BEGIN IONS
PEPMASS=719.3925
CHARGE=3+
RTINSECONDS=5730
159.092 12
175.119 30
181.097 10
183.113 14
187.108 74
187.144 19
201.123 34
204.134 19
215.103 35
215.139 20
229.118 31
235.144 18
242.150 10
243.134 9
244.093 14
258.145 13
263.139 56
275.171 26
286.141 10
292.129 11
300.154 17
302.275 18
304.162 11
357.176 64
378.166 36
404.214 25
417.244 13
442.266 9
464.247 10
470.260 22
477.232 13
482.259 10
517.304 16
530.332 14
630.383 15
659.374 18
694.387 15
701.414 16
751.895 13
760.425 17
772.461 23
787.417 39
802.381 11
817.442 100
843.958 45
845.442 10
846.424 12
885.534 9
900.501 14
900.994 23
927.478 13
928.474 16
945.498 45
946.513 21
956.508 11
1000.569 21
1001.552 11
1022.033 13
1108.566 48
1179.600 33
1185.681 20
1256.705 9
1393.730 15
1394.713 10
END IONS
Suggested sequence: LDQLIADMAGKDIAALIEAGK, 0.99
Mods: none | Elemental formula: C94H162N24O31S | Bonds covered: 18 of 20 | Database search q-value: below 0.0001 | Protein match: 60S acidic ribosomal protein P2 (Esi_0080_0071, D7G7B6) | Position in protein: 32-52 | Organism: Ectocarpus siliculosus
Explained peaks:
m/z 187.11: y2-NH3
m/z 201.12: a2
m/z 204.13: y2
m/z 215.14: internal IE-CO
m/z 229.12: b2
m/z 242.15: internal QL
m/z 243.13: internal IE
m/z 244.09: internal DQ
m/z 258.15: y3-NH3
m/z 275.17: y3
m/z 300.15: internal IAD
m/z 357.18: b3
m/z 404.21: y4
m/z 442.27: a4
m/z 470.26: b4
m/z 517.30: y5
m/z 630.38: y6
m/z 694.39: y14++
m/z 701.41: y7
m/z 751.90: y15++
m/z 772.46: y8
m/z 787.42: y16++
m/z 843.96: y17++
m/z 885.53: y9
m/z 900.50: y18++
m/z 1000.57: y10
m/z 1022.03: y20++
m/z 1185.68: y12
m/z 1256.71: y13
Probable second peptide in the scan: DVYVEGVTLAYQGTELLER (3+, m/z 719.04): y1 175.12, b2 215.10, y2 304.16, b3 378.17, y3 417.24, b4 477.23, y4 530.33, y5 659.37, y6 760.43, y7 817.44, y8 945.50, y9 1108.57, y10 1179.60, y12 1393.73

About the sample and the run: Organism of origin: Ectocarpus siliculosus. The sample: strain: Ec32; material: histones from isolated nuclei; extract: acid-extracted histones, SDS-PAGE gel band, protease digest. Proteins were subjected to digestion with trypsin. MS instrument: Q Exactive HF-X | fragmentation: HCD.